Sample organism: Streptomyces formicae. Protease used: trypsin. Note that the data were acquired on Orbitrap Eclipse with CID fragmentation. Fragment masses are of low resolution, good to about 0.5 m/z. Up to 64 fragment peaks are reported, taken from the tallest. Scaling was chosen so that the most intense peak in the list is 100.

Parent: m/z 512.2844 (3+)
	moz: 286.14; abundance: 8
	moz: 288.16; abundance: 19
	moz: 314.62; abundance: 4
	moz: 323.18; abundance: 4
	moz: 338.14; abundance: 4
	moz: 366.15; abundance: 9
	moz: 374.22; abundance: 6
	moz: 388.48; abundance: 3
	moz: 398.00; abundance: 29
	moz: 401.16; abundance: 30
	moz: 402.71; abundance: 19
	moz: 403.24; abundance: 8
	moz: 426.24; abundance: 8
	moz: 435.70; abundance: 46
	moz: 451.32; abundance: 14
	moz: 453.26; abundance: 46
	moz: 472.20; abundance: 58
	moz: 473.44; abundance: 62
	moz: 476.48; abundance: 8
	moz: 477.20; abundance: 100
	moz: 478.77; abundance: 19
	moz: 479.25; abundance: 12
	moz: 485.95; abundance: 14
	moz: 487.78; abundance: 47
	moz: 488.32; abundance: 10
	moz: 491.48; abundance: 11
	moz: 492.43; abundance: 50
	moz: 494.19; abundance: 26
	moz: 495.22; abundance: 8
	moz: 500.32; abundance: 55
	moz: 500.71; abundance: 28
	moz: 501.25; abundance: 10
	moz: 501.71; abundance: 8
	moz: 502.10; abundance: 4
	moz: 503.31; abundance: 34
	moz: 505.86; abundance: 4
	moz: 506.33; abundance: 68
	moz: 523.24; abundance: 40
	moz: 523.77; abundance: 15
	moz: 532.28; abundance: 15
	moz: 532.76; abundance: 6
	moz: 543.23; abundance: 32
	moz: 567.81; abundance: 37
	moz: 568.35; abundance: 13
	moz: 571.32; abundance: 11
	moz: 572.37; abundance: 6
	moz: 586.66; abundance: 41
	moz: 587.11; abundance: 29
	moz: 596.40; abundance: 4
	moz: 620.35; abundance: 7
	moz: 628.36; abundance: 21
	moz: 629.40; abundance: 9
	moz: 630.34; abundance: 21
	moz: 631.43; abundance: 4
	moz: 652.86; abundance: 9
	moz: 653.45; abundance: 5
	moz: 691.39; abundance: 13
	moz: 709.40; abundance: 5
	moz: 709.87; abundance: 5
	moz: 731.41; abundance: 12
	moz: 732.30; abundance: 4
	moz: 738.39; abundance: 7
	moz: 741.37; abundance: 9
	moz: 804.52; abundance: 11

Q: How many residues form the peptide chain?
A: Residues: 12.

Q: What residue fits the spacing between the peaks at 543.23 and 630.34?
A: Peak-to-peak difference 87.11; matches serine (S), residue mass 87.03.

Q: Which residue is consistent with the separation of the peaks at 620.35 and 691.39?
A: Measured gap 71.04 versus residue mass 71.04: a match to alanine (A).

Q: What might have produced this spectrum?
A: [TMTpro]-TVDALTSAAPER
Confidence: 99%

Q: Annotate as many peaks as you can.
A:
  286.14 y2-H2O+
  366.15 y7++
  401.16 y3+
  453.26 b6++
  472.20 y4+
  477.20 a2+
  487.78 b7-H2O++
  506.33 parent-H2O+++
  523.24 b8-H2O++
  532.28 b8++
  543.23 y5+
  567.81 b9++
  620.35 b3+
  630.34 y6+
  631.43 y6+ isotope
  691.39 b4+
  731.41 y7+
  732.30 y7+ isotope
  804.52 b5+

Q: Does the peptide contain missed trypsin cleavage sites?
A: None.

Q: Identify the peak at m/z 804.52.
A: mz=804.52; ion=b5+; description=the first 5 residues (TVDAL), charge 1+

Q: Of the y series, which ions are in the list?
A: y3, y4, y5, y6 and y7.